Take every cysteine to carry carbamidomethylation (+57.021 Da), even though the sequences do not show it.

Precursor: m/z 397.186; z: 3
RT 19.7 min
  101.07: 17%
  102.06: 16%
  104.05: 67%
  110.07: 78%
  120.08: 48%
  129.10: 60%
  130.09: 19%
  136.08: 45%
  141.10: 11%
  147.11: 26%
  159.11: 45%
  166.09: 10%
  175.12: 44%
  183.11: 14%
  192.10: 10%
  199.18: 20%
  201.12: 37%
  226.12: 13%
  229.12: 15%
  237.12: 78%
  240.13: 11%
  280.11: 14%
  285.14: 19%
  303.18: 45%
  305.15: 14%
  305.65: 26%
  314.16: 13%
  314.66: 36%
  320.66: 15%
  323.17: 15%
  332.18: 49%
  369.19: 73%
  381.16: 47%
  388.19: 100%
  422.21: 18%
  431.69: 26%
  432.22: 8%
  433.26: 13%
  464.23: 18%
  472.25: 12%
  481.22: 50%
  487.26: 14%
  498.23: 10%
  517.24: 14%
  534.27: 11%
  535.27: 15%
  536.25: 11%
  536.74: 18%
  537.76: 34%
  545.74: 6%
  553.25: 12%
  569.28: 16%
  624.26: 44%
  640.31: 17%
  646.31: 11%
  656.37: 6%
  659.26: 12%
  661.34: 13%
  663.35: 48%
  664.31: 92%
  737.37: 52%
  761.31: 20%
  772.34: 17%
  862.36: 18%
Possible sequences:
1. VEVTHCGTMR: 99%
Theoretical neutral mass: 1188.5380 Da
Intensity explained: 28%
Protein: Protein argonaute-3 (AGO3, Q9H9G7)
Neutral mass: 1188.536 Da
Order taken from the database: G7-M9
Fragment matches:
102.06 → Imm-E
104.05 → Imm-M
110.07 → Imm-H
175.12 → y1
201.12 → a2
229.12 → b2
381.16 → y6++
431.69 → y7++
464.23 → y4
481.22 → y8++
536.74 → y9-H2O++
545.74 → y9++
624.26 → y5
761.31 → y6
862.36 → y7

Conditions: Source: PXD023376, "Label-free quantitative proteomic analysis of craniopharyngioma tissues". Species sampled: Homo sapiens. Frozen tumor tissue digested with trypsin; label-free nanoLC-MS/MS on Ultimate 3000 RSLC with EASY-Spray C18 50 cm column coupled to Q Exactive Plus, data-dependent top-15 HCD acquisition. Sample conditions: material: tumor tissue; clinical group: adamantinomatous craniopharyngioma. Peptides were produced with trypsin as the protease. Instrument and fragmentation method: Q Exactive Plus, HCD.